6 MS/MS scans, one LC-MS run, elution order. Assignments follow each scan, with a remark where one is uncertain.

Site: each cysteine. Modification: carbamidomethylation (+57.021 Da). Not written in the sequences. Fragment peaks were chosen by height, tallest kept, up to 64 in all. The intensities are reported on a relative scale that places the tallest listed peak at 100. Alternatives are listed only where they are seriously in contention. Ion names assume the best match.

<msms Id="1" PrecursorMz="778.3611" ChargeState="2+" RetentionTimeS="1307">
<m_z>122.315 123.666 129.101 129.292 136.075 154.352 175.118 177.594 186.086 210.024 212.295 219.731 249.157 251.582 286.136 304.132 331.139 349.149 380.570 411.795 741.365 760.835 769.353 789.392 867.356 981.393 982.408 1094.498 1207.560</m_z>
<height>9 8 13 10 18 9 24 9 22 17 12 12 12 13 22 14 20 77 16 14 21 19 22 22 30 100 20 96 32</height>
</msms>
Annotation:
* 175.118 = y(1)+
* 867.356 = y(7)+
* 981.393 = y(8)+
* 1094.498 = y(9)+
* 1207.560 = y(10)+
* 186.086 = b(2)+
* 349.149 = b(3)+
* 331.139 = b(3)-H2O+
* 769.353 = precursor-H2O++
* 136.075 = immonium Y
Proposed peptide: QGYILNSDQTTCR 0.99

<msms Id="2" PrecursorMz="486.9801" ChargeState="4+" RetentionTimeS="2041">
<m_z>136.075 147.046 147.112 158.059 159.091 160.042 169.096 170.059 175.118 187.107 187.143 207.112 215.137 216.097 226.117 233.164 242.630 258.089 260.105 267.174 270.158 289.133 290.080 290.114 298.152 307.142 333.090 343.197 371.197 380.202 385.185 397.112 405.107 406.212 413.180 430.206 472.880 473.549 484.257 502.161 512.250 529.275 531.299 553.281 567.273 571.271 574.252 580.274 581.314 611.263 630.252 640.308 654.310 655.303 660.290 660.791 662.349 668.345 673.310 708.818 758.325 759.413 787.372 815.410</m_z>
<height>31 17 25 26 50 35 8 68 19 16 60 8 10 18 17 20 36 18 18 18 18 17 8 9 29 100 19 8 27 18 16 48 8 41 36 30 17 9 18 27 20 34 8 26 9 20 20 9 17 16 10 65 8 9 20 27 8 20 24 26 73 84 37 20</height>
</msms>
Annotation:
* 147.112 = y(1)+
* 307.142 = y(2)+
* 406.212 = y(3)+
* 553.281 = y(4)+
* 640.308 = y(5)+
* 787.372 = y(6)+
* 580.274 = y(9)++
* 660.290 = y(10)++
* 708.818 = y(11)++
* 472.880 = y(11)+++
* 430.206 = b(3)+
* 529.275 = b(4)+
* 289.133 = y(2)-H2O+
* 290.114 = y(2)-NH3+
* 385.185 = y(6)-H2O++
* 571.271 = y(9)-H2O++
* 298.152 = b(2)-NH3+
* 413.180 = b(3)-NH3+
* 512.250 = b(4)-NH3+
* 343.197 = int. KDV
* 405.107 = int. CED
* 502.161 = int. PCED
* 630.252 = int. PCEDK
* 159.091 = immonium W
* 660.791 = y(10)++ 13C
Proposed peptide: WKDVPCEDKFSFVCK 0.99

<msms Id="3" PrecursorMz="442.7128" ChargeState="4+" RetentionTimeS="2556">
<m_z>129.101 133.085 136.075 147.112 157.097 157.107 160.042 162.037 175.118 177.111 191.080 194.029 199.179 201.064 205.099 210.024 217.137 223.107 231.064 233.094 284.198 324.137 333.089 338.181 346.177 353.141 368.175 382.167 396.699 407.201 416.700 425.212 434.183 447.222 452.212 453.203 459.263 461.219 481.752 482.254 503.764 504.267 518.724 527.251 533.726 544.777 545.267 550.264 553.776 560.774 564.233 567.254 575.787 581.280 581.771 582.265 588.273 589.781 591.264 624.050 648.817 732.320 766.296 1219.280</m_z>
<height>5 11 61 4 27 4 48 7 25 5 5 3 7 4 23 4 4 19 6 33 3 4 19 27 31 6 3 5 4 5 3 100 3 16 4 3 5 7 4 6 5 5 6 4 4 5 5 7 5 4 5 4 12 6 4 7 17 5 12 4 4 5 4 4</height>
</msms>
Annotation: no ion series assigned
Proposed peptide: unassigned

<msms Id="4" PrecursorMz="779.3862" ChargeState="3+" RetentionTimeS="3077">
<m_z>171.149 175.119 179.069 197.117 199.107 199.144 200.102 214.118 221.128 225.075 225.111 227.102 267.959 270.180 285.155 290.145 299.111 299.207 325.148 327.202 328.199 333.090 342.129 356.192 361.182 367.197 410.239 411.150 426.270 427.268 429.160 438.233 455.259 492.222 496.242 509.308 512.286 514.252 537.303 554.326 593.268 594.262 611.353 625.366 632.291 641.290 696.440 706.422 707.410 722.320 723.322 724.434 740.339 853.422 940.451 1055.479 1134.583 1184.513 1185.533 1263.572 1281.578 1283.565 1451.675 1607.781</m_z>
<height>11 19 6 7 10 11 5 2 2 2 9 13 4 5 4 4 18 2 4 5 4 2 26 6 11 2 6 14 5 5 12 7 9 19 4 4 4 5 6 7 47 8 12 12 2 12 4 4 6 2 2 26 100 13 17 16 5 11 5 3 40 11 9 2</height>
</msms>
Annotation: no ion series assigned
Proposed peptide: no reliable match

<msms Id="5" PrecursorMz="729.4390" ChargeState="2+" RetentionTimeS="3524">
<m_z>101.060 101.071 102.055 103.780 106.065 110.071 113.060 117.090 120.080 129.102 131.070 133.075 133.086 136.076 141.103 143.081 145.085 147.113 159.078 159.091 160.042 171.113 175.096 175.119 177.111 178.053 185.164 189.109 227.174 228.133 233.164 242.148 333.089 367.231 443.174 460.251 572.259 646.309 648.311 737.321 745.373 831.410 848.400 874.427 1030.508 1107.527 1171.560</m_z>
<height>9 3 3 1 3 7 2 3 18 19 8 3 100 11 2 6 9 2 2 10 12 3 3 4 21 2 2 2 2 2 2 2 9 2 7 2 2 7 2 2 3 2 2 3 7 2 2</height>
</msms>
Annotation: no ion series assigned
Proposed peptide: not identified

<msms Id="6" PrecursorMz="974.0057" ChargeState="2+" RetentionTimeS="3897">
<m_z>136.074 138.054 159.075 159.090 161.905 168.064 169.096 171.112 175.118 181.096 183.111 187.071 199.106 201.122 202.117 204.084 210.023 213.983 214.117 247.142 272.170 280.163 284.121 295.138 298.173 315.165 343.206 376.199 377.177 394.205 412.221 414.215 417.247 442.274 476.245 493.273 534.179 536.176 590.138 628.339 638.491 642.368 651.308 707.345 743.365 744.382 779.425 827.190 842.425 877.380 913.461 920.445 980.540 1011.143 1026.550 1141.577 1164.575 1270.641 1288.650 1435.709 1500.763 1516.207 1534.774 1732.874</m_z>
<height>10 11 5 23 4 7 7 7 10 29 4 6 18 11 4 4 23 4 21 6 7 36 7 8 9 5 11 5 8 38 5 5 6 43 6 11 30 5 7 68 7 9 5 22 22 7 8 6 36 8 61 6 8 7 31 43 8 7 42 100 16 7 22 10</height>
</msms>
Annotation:
* 175.118 = y(1)+
* 442.274 = y(4)+
* 628.339 = y(6)+
* 743.365 = y(7)+
* 842.425 = y(8)+
* 913.461 = y(9)+
* 1026.550 = y(10)+
* 1141.577 = y(11)+
* 1288.650 = y(12)+
* 1435.709 = y(13)+
* 1534.774 = y(14)+
* 1732.874 = y(16)+
* 214.117 = b(2)+
* 412.221 = b(4)+
* 920.445 = b(8)+
* 1270.641 = y(12)-H2O+
* 394.205 = b(4)-H2O+
* 493.273 = b(5)-H2O+
* 159.075 = int. GE-CO
* 171.112 = int. AV
* 181.096 = int. PT-H2O
* 183.111 = int. TV-H2O
* 187.071 = int. GE
* 199.106 = int. PT
* 201.122 = int. TV
* 247.142 = int. VF
* 280.163 = int. PTV-H2O
* 284.121 = int. GEP
* 298.173 = int. PTV
Proposed peptide: VNPTVFFDIAVDGEPLGR picked at isotope +1 0.90

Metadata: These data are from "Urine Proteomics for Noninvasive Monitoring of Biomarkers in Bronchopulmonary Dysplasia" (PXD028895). Sample source (organism): Homo sapiens. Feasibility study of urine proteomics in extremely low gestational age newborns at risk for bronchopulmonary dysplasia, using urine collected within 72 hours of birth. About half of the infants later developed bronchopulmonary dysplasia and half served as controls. Sample conditions: material: urine; time: within 72 hours of birth; extract: MStern Blotting tryptic digest. The proteins underwent trypsin digestion. Fragmentation was carried out by HCD, with Q Exactive as the instrument.